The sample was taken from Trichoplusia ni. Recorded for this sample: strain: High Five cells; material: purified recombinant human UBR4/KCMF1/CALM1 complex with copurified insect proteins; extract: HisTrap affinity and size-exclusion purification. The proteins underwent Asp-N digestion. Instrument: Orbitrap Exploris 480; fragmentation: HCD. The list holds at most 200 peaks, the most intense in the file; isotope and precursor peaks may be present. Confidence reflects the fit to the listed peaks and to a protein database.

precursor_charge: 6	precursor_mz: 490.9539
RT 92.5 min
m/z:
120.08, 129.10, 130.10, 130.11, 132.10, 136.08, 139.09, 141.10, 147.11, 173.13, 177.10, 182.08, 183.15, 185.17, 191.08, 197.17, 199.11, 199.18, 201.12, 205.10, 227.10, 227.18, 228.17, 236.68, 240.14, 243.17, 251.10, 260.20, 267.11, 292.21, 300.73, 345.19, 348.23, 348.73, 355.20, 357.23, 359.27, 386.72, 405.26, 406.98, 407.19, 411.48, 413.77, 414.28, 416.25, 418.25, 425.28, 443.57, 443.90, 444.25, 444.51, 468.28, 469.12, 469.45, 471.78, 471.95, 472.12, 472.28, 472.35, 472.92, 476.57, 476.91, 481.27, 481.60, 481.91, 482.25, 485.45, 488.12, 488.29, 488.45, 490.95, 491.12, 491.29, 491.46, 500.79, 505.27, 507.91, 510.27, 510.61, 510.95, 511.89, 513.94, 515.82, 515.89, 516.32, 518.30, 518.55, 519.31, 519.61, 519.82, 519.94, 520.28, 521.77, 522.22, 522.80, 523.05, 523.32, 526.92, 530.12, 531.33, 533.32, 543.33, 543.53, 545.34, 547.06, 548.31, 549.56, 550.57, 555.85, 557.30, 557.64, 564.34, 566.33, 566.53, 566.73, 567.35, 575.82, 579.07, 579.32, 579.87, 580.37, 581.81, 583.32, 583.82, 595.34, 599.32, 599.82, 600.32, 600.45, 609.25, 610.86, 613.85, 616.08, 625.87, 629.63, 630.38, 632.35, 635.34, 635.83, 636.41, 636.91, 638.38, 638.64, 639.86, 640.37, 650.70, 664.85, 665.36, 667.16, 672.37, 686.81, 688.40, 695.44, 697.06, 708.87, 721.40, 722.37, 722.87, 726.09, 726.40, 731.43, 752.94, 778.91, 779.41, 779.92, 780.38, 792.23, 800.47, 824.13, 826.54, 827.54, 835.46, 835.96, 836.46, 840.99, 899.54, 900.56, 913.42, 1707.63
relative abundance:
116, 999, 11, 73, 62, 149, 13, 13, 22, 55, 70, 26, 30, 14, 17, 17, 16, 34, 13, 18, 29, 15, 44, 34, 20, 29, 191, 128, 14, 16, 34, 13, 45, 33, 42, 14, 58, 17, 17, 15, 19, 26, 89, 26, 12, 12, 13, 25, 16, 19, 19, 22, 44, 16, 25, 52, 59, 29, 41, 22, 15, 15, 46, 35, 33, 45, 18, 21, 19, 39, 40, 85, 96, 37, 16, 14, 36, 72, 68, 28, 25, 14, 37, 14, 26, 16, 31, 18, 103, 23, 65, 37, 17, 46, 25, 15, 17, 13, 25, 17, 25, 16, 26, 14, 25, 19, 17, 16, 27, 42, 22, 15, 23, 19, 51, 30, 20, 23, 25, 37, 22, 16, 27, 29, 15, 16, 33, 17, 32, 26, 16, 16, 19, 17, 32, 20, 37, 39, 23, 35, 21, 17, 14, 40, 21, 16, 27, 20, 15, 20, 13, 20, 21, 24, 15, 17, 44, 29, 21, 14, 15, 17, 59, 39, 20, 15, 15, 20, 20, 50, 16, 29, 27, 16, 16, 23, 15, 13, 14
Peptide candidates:
1) DYKDSLKQKAEHLIIKGFPEKIVKL	99%
Modified residues: none
Calculated monoisotopic mass: 2939.6848 Da
Intensity explained: 41%
Cleavages seen: 15 of 24
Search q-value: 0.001
Protein's organism: Trichoplusia ni
Observed mass: 2939.680 Da
Specificity: one end was not made by the enzyme
Order not fixed by the main ion series: Y2-K3, L6-H12, G17-F18, P19-E20
Annotated peaks: imm. F at 120.08; y1+ at 132.10; imm. Y at 136.08; y4++ at 236.68; y2-NH3+ at 243.17; a2+ at 251.10; y2+ at 260.20; y5-NH3++ at 292.21; y5++ at 300.73; int PEK at 355.20; y3+ at 359.27; y7-NH3++ at 405.26; b3+ at 407.19; y7++ at 413.77; y7++ 13C at 414.28; int KDSL at 444.25; int PEKI at 468.28; y24^6 at 471.78; y24^6 13C at 471.95; y24^6 13C2 at 472.12; y24^6 13C3 at 472.28; y4+ at 472.35; b12+++ at 481.91; b12+++ 13C at 482.25; prec-NH3^6 at 488.12; prec-NH3^6 13C at 488.29; prec-NH3^6 13C2 at 488.45; prec^6 at 490.95; prec^6 13C at 491.12; prec^6 13C2 at 491.29; prec^6 13C3 at 491.46; y9++ at 515.82; y9++ 13C at 516.32; b13+++ at 519.61; b13+++ 13C at 519.94; b13+++ 13C2 at 520.28; b4+ at 522.22; b14+++ at 557.30; b14+++ 13C at 557.64; int PEKIV at 567.35; y10++ at 579.87; y10++ 13C at 580.37; y5+ at 600.45; b5+ at 609.25; y11++ at 636.41; y11++ 13C at 636.91; int PEKIVK at 695.44; b12++ at 722.37; b12++ 13C at 722.87; b13++ at 778.91; b13++ 13C at 779.41; y7+ at 826.54; y7+ 13C at 827.54; b14++ at 835.46; b14++ 13C at 835.96; b14++ 13C2 at 836.46